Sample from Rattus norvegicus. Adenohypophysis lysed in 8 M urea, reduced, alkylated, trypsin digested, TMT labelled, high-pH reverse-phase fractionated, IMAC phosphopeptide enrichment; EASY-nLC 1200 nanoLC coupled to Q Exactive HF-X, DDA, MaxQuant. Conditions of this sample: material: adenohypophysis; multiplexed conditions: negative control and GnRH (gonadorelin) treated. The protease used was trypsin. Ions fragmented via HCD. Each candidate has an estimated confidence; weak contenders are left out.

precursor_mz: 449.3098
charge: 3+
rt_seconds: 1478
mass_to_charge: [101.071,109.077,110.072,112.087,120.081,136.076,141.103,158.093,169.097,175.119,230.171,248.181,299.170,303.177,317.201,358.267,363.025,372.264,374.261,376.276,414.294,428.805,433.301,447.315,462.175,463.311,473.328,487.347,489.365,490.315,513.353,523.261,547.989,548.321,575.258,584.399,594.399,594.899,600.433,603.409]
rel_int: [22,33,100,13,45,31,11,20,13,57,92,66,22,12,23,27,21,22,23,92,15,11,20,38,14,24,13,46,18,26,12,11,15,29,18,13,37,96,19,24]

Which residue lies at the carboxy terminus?
Lysine, K.

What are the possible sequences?
* [+229.1629]-K[+229.1629]GVLGGK[+229.1629] (95%)

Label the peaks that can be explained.
230.171 (cleaved tag) | 358.267 (y1-H2O) | 372.264 (b3++) | 376.276 (y1) | 428.805 (b4++) | 433.301 (y2) | 490.315 (y3) | 603.409 (y4)

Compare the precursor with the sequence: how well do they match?
m/z (calc) = 449.3093; error = +1.0 ppm.

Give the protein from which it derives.
Ribosome biogenesis regulatory protein homolog (Rrs1, A1A5P2), residues 335 to 341.

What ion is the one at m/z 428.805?
The peak at m/z 428.805 is the ion b4++, which here means the first 4 residues (KGVL), charge 2+.